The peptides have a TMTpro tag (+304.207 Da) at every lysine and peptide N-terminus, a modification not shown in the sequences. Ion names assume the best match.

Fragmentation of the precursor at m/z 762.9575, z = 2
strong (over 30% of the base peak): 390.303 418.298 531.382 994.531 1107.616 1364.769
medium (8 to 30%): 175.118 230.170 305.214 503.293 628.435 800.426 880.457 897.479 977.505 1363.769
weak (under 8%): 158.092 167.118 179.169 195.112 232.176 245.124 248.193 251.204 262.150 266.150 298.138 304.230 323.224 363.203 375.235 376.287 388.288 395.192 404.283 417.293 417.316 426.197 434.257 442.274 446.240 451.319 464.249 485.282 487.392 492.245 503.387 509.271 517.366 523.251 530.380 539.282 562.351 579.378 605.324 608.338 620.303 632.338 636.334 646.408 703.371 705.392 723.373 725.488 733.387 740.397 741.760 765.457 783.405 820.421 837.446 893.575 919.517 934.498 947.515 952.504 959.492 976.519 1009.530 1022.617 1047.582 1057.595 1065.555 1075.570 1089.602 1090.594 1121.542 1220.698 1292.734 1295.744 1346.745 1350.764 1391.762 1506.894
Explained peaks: 158.092 [y1-NH3] | 167.118 [int. PP-CO] | 175.118 [y1] | 195.112 [int. PP] | 245.124 [y2-NH3] | 262.150 [y2] | 266.150 [int. PPA] | 298.138 [int. PAE] | 305.214 [intact tag] | 363.203 [int. PPPA] | 375.235 [y3] | 390.303 [a1] | 395.192 [int. PPAE] | 418.298 [b1] | 426.197 [int. PAEQ] | 485.282 [y4-H2O] | 492.245 [int. PPPAE] | 503.293 [y4] | 503.387 [a2] | 523.251 [int. PPAEQ] | 531.382 [b2] | 539.282 [int. PAEQL] | 620.303 [int. PPPAEQ] | 628.435 [b3] | 632.338 [y5] | 636.334 [int. PPAEQL] | 703.371 [y6] | 725.488 [b4] | 783.405 [y7-NH3] | 800.426 [y7] | 880.457 [y8-NH3] | 893.575 [b6] | 897.479 [y8] | 976.519 [y9-H2O] | 977.505 [y9-NH3] | 994.531 [y9] | 1022.617 [b7] | 1089.602 [y10-H2O] | 1090.594 [y10-NH3] | 1107.616 [y10]
Match: ILPPPAEQLSR, almost certain
Formula: C63[13C]7H118N16[15N]2O19
Mass error: +0.5 ppm
Intensity explained: 69%
Bond coverage: 10 of 10
Measured neutral mass: 1523.900 Da
Residues the ladder does not order: none

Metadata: Biological source: Mus musculus. Sample details: strain: C57BL/6J; genotype: wild type; mixed in run: ages 6, 15, 24 and 30 months. Protease used: trypsin. Data acquired on Orbitrap Fusion Lumos.